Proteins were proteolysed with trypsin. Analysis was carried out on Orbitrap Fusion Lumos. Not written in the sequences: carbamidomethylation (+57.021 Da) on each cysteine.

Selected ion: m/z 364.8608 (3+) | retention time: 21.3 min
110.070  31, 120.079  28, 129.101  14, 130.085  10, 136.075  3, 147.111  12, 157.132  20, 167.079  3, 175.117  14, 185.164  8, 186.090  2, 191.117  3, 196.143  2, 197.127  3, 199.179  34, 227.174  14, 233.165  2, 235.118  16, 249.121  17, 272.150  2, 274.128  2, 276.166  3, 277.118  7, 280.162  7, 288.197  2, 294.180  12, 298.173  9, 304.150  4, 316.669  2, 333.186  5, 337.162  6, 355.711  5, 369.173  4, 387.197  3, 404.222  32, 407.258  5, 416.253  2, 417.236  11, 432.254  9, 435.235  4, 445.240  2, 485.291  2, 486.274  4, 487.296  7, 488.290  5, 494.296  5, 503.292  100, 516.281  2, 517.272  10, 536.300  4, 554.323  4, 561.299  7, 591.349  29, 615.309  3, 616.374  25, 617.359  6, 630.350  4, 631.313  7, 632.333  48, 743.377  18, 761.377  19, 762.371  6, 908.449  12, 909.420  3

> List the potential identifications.
AIFEAEKER
ID confidence: very strong

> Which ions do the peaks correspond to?
F immonium: 120.079
a2: 157.132
y1: 175.117
y4-H2O 2+: 272.150
y5 2+: 316.669
y3: 432.254
y4: 561.299
y5-NH3: 615.309
y5: 632.333
y6-H2O: 743.377
y6: 761.377
y7: 908.449

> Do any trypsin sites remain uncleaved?
The chain stayed uncut after K7, which makes 1.

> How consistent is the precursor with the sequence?
Compared with the calculated m/z (364.8610), the error amounts to -0.5 ppm.

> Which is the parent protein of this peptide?
Ensconsin, isoform F (ens, A8JNK1), residues 139 to 147 (other genes whose proteins hold it: 1).

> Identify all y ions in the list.
y1, y3, y4, y5, y6 and y7.